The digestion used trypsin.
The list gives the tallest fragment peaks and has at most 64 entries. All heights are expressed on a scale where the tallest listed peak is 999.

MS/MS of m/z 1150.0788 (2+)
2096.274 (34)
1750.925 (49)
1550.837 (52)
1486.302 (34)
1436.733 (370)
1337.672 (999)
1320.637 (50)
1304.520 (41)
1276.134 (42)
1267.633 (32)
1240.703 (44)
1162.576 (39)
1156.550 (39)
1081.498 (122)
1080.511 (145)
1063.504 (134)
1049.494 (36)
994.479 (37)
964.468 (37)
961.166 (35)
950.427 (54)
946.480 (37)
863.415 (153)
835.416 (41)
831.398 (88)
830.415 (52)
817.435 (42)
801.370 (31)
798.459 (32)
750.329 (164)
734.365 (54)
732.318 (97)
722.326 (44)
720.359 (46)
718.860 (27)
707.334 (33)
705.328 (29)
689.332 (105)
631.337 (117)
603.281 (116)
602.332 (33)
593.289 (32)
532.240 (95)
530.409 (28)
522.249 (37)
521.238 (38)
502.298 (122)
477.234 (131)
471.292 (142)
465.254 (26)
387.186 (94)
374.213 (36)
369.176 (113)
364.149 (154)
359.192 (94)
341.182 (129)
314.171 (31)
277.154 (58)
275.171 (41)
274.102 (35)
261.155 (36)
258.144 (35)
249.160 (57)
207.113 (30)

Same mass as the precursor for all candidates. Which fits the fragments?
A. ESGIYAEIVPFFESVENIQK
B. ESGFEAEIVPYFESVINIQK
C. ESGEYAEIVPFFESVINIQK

A fits best. b and y ions matched in the spectrum: 11 for A, 3 for B and 3 for C.

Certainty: confident
Ions assigned:
y2	275.171
y4	502.298
y5	631.337
y7	817.435
y8	946.480
y11	1337.672
y12	1436.733
b3	274.102
b4	387.186
b7	750.329
b8	863.415
y2-NH3	258.144
y11-NH3	1320.637
b4-H2O	369.176
b5-H2O	532.240
b6-H2O	603.281
b7-H2O	732.318
a4	359.192
a8	835.416
internal-IY-CO	249.160
internal-IY	277.154
internal-AEI	314.171
internal-YAE	364.149
internal-IYAE	477.234
internal-PFFE	521.238
internal-PFFESV	707.334